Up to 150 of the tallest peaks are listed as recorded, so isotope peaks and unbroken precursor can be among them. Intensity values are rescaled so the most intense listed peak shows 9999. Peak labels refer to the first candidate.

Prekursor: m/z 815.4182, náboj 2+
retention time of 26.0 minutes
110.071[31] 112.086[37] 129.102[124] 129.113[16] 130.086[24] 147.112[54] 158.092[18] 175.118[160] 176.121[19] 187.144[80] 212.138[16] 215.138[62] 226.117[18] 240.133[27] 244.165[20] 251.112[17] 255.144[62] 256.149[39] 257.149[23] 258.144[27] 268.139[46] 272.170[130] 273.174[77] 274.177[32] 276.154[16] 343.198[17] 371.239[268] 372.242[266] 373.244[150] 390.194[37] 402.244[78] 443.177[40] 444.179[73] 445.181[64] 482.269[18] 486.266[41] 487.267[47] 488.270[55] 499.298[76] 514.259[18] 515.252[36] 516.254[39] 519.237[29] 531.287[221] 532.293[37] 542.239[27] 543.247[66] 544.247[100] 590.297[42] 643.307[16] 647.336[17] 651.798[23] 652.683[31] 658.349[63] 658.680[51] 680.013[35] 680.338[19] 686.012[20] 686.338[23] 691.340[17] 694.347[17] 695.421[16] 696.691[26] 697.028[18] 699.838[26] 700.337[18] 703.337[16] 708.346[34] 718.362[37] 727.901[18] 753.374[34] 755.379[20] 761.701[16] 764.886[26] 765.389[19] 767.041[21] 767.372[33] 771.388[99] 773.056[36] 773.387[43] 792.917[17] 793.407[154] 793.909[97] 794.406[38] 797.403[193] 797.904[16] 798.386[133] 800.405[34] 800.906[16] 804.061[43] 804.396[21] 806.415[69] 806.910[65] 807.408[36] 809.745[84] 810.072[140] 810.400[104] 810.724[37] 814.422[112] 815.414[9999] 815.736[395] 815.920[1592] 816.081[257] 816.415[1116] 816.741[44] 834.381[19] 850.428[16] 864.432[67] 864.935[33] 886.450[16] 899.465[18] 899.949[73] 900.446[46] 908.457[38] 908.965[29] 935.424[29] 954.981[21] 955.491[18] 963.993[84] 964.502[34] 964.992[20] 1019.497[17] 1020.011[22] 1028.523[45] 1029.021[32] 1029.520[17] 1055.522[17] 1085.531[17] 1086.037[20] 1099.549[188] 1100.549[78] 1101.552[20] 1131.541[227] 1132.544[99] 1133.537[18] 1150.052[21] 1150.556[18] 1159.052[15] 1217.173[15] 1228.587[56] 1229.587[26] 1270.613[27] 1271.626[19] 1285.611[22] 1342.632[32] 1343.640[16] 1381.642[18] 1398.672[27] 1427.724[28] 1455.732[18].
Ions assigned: 175.118 (y1), 402.244 (y4), 531.287 (y5), 703.337 (y7), 834.381 (y8), 935.424 (y9), 1131.541 (y11), 708.346 (y13 2+), 764.886 (y14 2+), 215.138 (b2), 343.198 (b3), 499.298 (b4), 695.421 (b6), 1099.549 (b10), 1228.587 (b11), 1285.611 (b12), 643.307 (b12 2+), 1342.632 (b13), 1455.732 (b14), 158.092 (y1-NH3), 514.259 (y5-NH3), 1270.613 (y12-NH3), 1398.672 (y13-NH3), 699.838 (y13-NH3 2+), 482.269 (b4-NH3), 187.144 (a2), 1427.724 (a14), 806.415 (p-H2O 2+), 815.414 (p 2+), 112.086 (immonium R-NH3), 129.113 (immonium R), 176.121 (y1 isotope), 532.293 (y5 isotope), 700.337 (y13-NH3 2+ isotope), 765.389 (y14 2+ isotope), 806.910 (p-H2O 2+ isotope), 807.408 (p-H2O 2+ 2nd isotope), 815.920 (p 2+ isotope), 816.415 (p 2+ 2nd isotope), 1100.549 (b10 isotope), 1101.552 (b10 2nd isotope), 1132.544 (y11 isotope), 1229.587 (b11 isotope), 1271.626 (y12-NH3 isotope), 1343.640 (b13 isotope)
Proposed peptides: {"TIQRPVTMGDEGGLR": "99%"}
Elemental formula: C67H116N22O23S
Error: -5.3 ppm
Backbone bonds with an ion: 12 of 14
Protein match: Helicase-like transcription factor (HLTF, Q14527)
Position in protein: 617-631
Measured neutral mass: 1628.822 Da
Order taken from the database: P5-V6, G9-D10

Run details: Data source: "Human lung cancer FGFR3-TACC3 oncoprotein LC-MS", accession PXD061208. Biological source: Homo sapiens. Experimental condition: strain: A549; material: cell lysate immunoprecipitate; genotype: FGFR3 overexpression; extract: anti-FLAG immunoprecipitation. Digestion of the proteins employed trypsin. Measured on Orbitrap Exploris 480 (HCD).